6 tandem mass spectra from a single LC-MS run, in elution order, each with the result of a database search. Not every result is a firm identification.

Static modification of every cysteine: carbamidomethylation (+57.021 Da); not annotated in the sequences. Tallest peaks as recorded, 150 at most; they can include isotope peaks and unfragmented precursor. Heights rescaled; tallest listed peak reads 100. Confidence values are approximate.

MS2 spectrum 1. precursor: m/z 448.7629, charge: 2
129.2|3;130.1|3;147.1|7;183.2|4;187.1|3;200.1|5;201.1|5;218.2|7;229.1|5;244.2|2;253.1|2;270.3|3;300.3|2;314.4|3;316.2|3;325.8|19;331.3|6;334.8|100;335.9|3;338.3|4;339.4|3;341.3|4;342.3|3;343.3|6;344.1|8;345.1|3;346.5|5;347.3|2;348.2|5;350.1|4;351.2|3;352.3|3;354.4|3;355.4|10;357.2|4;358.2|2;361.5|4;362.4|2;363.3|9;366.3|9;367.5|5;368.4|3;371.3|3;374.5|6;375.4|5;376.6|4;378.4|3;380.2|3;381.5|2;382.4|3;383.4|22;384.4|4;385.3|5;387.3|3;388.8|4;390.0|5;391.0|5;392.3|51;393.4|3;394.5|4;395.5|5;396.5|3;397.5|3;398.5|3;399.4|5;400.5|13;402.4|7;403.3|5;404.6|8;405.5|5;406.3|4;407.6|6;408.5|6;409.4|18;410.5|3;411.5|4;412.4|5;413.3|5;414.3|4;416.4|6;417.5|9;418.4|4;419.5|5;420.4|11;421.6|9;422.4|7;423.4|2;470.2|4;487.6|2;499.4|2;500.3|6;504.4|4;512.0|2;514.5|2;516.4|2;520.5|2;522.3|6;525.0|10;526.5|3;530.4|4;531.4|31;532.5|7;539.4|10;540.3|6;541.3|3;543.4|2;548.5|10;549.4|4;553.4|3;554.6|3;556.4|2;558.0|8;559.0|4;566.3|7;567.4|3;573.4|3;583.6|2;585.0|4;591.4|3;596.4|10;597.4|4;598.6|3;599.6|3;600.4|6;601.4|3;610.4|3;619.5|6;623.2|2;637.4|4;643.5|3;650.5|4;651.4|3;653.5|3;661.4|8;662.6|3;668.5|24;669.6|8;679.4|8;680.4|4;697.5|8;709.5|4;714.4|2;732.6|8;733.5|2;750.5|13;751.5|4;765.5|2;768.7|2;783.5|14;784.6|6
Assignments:
  325.8 y6-H2O^2
  331.3 y3
  334.8 y6^2
  338.3 a3
  348.2 b3-H2O
  366.3 b3
  383.4 y7-H2O^2
  392.3 y7^2
  531.4 y5
  532.5 y5+i
  566.3 b5
  567.4 b5+i
  661.4 b6-H2O
  662.6 b6-H2O+i
  668.5 y6
  669.6 y6+i
  679.4 b6
  680.4 b6+i
  750.5 b7
  751.5 b7+i
  783.5 y7
  784.6 y7+i
ID: IDHSIIAK
Posterior probability: 85%
Other candidates: other (confidence 15%)

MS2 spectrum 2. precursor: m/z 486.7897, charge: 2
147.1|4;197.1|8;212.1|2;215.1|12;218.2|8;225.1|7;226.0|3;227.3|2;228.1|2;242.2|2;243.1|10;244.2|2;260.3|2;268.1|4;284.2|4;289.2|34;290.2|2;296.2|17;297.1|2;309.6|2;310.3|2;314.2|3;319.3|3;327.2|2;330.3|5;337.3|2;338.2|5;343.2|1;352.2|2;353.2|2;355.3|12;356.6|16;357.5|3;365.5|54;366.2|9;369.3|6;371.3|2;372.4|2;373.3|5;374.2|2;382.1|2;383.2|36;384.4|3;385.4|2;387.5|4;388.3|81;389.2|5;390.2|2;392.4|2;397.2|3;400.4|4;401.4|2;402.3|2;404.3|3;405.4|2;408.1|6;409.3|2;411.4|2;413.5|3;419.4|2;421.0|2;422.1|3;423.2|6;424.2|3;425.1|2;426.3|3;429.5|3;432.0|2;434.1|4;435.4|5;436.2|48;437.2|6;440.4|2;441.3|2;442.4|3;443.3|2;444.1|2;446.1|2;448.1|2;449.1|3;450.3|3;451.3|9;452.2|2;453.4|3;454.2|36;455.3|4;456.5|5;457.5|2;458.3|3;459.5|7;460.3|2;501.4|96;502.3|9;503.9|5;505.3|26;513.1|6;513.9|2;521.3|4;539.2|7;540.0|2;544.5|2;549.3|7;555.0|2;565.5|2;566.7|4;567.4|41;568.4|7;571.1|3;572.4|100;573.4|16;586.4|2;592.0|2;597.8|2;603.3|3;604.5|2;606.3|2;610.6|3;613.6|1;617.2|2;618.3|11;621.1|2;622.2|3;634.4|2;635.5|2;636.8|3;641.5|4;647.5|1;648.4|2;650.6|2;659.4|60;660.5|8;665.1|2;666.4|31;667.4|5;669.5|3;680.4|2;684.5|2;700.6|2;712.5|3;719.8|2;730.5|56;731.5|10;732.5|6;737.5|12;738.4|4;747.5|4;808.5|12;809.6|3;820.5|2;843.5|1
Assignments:
  147.1 y1
  215.1 a2
  218.2 y2
  243.1 b2
  289.2 y3
  296.2 b3-H2O
  314.2 b3
  366.2 y8^2
  383.2 b4-H2O
  384.4 b4-H2O+i
  388.3 y4
  389.2 y4+i
  454.2 b5-H2O
  455.3 b5-H2O+i
  501.4 y5
  502.3 y5+i
  567.4 b6-H2O
  568.4 b6-H2O+i
  572.4 y6
  573.4 y6+i
  659.4 y7
  660.5 y7+i
  666.4 b7-H2O
  667.4 b7-H2O+i
  684.5 b7
  730.5 y8
  731.5 y8+i
  737.5 b8-H2O
  738.4 b8-H2O+i
  808.5 b9-H2O
  809.6 b9-H2O+i
ID: EIASAIVAAK
Posterior probability: 99%
Other candidates: none

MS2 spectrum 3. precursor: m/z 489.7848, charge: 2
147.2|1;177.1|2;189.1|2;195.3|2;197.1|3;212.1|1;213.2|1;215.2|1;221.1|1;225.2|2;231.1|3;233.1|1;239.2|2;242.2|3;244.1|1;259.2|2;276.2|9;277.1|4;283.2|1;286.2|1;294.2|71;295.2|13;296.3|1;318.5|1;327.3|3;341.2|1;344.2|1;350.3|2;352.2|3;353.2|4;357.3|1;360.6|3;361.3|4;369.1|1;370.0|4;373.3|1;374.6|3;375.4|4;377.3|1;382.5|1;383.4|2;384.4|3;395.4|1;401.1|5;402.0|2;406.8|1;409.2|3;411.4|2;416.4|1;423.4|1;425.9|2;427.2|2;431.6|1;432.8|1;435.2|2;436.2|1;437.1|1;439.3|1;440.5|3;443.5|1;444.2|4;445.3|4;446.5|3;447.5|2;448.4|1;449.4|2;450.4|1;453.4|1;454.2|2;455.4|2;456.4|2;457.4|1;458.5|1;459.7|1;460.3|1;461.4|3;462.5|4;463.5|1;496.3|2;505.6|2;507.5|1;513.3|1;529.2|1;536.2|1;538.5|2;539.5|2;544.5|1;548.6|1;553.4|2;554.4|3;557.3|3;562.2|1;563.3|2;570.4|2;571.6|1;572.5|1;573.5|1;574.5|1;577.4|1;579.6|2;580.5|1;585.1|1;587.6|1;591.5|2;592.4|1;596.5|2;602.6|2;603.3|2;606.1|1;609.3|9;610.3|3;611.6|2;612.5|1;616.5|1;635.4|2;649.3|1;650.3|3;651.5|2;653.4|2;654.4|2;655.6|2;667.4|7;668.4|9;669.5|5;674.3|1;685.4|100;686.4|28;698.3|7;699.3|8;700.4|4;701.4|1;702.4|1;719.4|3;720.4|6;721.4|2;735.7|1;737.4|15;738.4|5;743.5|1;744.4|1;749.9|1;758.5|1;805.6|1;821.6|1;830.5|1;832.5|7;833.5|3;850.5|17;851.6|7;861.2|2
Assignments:
  242.2 b2
  276.2 y2-H2O
  294.2 y2
  352.2 b3-H2O
  353.2 b3-NH3
  409.2 y3
  496.3 y4
  553.4 b5-NH3
  570.4 b5
  609.3 y5
  610.3 y5+i
  667.4 b6-H2O
  668.4 b6-NH3
  669.5 b6-NH3+i
  685.4 b6
  686.4 b6+i
  719.4 y6-H2O
  720.4 y6-NH3
  721.4 y6-NH3+i
  737.4 y6
  738.4 y6+i
  850.5 y7
  851.6 y7+i
ID: KLQLSDFK
Posterior probability: 98%
Other candidates: none

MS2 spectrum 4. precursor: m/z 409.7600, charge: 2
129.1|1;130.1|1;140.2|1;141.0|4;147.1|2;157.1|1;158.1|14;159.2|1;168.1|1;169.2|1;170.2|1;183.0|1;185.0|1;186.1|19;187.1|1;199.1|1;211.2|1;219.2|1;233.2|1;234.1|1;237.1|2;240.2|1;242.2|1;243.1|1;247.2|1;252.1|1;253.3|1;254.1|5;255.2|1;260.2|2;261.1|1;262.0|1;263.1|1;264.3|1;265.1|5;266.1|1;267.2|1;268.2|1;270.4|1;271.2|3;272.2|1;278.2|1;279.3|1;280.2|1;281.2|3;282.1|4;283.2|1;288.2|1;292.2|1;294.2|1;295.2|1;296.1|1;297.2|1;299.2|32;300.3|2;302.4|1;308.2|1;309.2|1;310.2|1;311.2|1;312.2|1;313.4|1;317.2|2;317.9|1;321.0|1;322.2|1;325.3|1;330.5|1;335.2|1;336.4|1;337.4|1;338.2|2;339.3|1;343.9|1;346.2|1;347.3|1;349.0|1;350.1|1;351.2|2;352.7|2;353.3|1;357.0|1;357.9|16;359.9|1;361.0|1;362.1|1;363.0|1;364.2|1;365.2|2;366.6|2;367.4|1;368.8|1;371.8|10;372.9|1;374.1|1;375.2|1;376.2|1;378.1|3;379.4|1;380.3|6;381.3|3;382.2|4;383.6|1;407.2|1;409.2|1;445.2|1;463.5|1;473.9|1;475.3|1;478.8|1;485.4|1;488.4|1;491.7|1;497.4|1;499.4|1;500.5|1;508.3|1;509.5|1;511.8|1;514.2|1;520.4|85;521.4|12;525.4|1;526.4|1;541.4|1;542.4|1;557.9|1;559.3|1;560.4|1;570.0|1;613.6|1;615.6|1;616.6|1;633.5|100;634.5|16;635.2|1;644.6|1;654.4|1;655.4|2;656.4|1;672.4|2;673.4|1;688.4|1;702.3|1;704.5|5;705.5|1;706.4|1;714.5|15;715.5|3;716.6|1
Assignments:
  147.1 y1
  158.1 a2
  186.1 b2
  260.2 y2
  271.2 a3
  281.2 b3-H2O
  282.1 b3-NH3
  299.2 b3
  317.2 y5^2
  352.7 y6^2
  520.4 y4
  521.4 y4+i
  633.5 y5
  634.5 y5+i
  704.5 y6
  705.5 y6+i
ID: NAIIFLK
Posterior probability: 95%
Other candidates: none

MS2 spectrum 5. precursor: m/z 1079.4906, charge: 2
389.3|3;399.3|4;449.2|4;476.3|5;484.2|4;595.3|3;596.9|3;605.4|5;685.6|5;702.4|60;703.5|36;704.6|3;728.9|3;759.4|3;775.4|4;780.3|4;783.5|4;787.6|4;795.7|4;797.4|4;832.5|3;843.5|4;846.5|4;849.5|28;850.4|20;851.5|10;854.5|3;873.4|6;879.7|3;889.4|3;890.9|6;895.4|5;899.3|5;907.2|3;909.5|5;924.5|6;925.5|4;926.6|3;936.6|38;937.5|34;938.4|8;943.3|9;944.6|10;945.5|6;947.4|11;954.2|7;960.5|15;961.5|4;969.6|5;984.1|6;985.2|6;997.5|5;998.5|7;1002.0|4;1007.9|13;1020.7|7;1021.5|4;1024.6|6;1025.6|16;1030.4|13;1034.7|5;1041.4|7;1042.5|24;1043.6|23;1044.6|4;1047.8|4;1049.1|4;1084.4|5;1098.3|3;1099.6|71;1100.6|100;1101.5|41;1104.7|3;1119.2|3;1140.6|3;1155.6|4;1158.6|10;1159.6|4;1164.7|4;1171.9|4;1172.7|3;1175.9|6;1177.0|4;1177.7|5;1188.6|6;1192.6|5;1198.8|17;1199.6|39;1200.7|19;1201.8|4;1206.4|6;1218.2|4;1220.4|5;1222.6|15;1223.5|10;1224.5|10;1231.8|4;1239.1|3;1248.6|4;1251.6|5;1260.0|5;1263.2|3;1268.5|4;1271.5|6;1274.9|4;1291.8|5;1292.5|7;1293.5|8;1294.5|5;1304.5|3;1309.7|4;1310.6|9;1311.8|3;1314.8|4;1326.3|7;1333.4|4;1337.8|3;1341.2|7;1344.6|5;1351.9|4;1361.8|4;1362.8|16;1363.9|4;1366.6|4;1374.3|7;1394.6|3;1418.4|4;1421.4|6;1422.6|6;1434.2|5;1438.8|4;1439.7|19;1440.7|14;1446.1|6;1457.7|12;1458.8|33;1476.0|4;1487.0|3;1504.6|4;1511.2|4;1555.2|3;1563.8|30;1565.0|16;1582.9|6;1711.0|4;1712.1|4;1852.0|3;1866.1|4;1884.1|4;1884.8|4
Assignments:
  389.3 y3
  449.2 b4
  476.3 y4
  605.4 y5
  702.4 y6
  780.3 b7-NH3
  797.4 b7
  832.5 y7-NH3
  849.5 y7
  850.4 y7+i
  936.6 y8
  943.3 b8-NH3
  960.5 b8
  961.5 b8+i
  1041.4 b9-H2O
  1042.5 b9-NH3
  1099.6 y9
  1198.8 y10
  1222.6 b10
  1223.5 b10+i
  1292.5 b11-NH3
  1309.7 b11
  1361.8 y11
  1439.7 b12-NH3
  1440.7 b12-NH3+i
  1457.7 y12-H2O
  1458.8 y12-NH3
ID: ADDFFSNYVYSFPESLTR
Posterior probability: 99%
Other candidates: none

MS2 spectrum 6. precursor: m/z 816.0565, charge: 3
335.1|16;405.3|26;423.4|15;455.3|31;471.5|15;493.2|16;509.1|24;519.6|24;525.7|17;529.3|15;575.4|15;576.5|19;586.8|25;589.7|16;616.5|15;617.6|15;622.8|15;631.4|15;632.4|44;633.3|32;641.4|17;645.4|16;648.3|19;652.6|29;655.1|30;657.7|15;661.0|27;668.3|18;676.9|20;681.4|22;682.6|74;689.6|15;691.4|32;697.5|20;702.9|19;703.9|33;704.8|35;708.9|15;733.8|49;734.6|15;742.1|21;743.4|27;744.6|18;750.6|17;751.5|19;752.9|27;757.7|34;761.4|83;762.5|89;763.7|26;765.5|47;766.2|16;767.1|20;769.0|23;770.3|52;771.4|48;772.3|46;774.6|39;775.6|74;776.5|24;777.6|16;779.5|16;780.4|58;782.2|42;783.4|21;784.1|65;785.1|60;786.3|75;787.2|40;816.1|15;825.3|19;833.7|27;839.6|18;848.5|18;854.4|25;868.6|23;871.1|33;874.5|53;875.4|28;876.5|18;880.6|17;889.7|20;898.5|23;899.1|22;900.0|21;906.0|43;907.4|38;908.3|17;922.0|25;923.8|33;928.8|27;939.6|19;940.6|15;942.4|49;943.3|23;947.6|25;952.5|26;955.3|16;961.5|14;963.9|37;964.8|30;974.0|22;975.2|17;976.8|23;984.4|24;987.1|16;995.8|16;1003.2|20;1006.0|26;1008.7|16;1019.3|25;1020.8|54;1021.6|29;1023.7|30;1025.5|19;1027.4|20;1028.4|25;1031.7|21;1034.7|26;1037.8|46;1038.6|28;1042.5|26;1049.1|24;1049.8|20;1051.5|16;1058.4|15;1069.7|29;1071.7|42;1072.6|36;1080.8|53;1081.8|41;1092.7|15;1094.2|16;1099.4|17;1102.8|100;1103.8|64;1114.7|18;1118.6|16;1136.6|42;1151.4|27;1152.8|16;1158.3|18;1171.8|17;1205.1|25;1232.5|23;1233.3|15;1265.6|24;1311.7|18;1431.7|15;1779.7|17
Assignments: -
ID: no peptide assigned

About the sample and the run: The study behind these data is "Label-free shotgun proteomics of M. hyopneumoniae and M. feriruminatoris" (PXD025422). The study's record names Mesomycoplasma hyopneumoniae 232 and Mycoplasma feriruminatoris. Sample conditions: strain: 232; material: cells; medium: Hayflick medium without glucose with 0.5% sodium pyruvate; time: 48 h growth. The digesting enzyme was trypsin. Instrument: LTQ Orbitrap Velos; fragmentation: CID. Fragment tolerance: 0.5 m/z.